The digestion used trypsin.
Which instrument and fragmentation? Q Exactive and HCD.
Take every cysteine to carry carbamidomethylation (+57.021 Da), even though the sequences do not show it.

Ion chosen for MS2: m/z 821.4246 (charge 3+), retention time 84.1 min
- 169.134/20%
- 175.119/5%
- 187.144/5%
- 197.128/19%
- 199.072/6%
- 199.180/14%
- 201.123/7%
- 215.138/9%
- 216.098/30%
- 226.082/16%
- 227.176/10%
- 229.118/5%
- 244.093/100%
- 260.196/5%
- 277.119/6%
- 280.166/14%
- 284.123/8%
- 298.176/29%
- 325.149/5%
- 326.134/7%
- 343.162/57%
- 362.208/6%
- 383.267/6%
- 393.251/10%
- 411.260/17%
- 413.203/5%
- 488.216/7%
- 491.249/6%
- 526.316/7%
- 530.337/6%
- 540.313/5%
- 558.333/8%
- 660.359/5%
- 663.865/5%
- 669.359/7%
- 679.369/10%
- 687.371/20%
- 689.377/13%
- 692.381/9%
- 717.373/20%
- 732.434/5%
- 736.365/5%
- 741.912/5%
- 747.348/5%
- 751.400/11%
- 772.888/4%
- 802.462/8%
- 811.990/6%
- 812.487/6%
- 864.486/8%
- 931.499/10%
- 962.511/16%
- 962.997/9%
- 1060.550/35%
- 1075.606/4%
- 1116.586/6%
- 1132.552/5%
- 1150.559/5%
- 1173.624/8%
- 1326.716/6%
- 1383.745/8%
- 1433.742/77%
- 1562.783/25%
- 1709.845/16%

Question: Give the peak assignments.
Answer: 244.093 -> b2 | 1433.742 -> y11 | 343.162 -> b3 | 1060.550 -> y8 | 216.098 -> a2 | 298.176 -> int PVT | 1562.783 -> y12 | 169.134 -> int VP-CO | 717.373 -> y11++ | 687.371 -> int PVTLFE | 197.128 -> int VP | 411.260 -> int PVTL | 226.082 -> b2-H2O | 1709.845 -> y13 | 280.166 -> int PVT-H2O | 689.377 -> y5 | 931.499 -> y7 | 215.138 -> int TL | 1173.624 -> y9 | 802.462 -> y6 | 526.316 -> y4 | 201.123 -> int VT | 326.134 -> b3-NH3 | 277.119 -> int FE | 491.249 -> int TLFE | 362.208 -> int TLF | 175.119 -> y1 | 325.149 -> b3-H2O | 229.118 -> int EV | 187.144 -> int TL-CO | 772.888 -> y12-H2O++

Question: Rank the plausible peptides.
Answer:
1. NEVPVTLFEPYIEEIYTHLR, 0.99

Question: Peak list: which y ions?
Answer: y1, y4, y5, y6, y7, y8, y9, y11, y12 and y13.

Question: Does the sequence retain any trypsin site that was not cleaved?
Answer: None.

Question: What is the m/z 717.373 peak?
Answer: m/z 717.373 is y11++: the last 11 residues (PYIEEIYTHLR), charge 2+.

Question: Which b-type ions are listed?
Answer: b2 and b3.